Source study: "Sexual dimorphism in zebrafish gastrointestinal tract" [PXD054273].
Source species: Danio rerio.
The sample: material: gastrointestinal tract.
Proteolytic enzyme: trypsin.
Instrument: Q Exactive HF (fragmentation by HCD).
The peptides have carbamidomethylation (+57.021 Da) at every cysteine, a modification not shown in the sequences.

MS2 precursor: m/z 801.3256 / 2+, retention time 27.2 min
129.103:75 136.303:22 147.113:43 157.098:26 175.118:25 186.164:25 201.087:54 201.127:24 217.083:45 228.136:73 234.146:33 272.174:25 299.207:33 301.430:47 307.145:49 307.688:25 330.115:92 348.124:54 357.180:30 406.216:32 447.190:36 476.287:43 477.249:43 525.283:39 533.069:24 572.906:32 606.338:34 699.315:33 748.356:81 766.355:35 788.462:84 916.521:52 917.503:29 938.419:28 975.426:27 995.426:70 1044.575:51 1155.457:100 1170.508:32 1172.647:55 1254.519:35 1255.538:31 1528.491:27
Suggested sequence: DTMVCGGDGTMAVCK
Assignment confidence: 0.99
Modifications: only the fixed ones
Calculated monoisotopic mass: 1600.6354 Da
Precursor mass error: +0.8 ppm
Bonds covered: 10 of 14
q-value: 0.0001
From protein: pancreatic elastase (cela1.5, Q6DHC9)
Location: 202-216
Organism: Danio rerio
Neutral mass: 1600.637 Da
Fragment ions:
129.103 75 y1-H2O
136.303 22 ?
147.113 43 y1
157.098 26 ?
175.118 25 ?
186.164 25 ?
201.087 54 ?
201.127 24 ?
217.083 45 b2
228.136 73 ?
234.146 33 ?
272.174 25 ?
299.207 33 ?
301.430 47 ?
307.145 49 y2
307.688 25 ?
330.115 92 b3-H2O
348.124 54 b3
357.180 30 ?
406.216 32 y3
447.190 36 b4
476.287 43 ?
477.249 43 y4
525.283 39 ?
533.069 24 ?
572.906 32 ?
606.338 34 ?
699.315 33 ?
748.356 81 y7-H2O
766.355 35 y7
788.462 84 ?
916.521 52 ?
917.503 29 ?
938.419 28 y9
975.426 27 ?
995.426 70 y10
1044.575 51 ?
1155.457 100 y11
1170.508 32 ?
1172.647 55 ?
1254.519 35 y12
1255.538 31 ?
1528.491 27 ?